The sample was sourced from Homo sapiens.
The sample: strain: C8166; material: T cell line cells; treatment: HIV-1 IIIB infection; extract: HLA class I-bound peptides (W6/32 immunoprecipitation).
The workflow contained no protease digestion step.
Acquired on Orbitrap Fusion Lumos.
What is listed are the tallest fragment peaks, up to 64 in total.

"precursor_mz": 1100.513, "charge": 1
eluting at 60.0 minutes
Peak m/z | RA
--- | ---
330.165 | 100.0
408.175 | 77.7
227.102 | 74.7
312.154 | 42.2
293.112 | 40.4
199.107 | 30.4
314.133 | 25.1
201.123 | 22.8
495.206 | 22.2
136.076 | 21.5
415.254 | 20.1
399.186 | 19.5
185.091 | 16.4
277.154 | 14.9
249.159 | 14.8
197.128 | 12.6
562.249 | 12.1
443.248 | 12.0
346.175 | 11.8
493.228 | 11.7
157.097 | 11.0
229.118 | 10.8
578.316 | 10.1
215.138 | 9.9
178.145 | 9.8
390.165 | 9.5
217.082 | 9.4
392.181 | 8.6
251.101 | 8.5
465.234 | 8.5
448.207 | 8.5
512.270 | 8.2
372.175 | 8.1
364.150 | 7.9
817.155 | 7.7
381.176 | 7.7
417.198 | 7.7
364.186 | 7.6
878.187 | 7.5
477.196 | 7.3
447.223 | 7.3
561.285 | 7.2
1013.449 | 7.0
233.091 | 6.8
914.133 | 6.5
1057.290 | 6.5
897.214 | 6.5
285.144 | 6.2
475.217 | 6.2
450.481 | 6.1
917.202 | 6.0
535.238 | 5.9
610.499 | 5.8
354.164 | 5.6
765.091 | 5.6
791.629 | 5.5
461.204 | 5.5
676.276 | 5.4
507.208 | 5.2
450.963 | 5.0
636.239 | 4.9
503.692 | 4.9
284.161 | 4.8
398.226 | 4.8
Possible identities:
* LTDLYSPEY, 0.99
Modified residues: none; Molecular formula: C51H73N9O18; Calculated mass: 1099.5074 Da; Explained intensity: 42%; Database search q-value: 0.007; Source protein: Septin-7 (SEPTIN7, Q16181); Protein positions: 72-80; Measured neutral mass: 1099.506 Da; Order taken from the database: L1-T2, P7-Y9
What each peak is:
136.076  Imm-Y
215.138  b2
293.112  y2-H2O
314.133  int SPE
330.165  b3
346.175  int LYS-H2O
364.186  int LYS
390.165  y3-H2O
392.181  int DLY
408.175  y3
415.254  a4
443.248  b4
477.196  y4-H2O
493.228  int TDLY
495.206  y4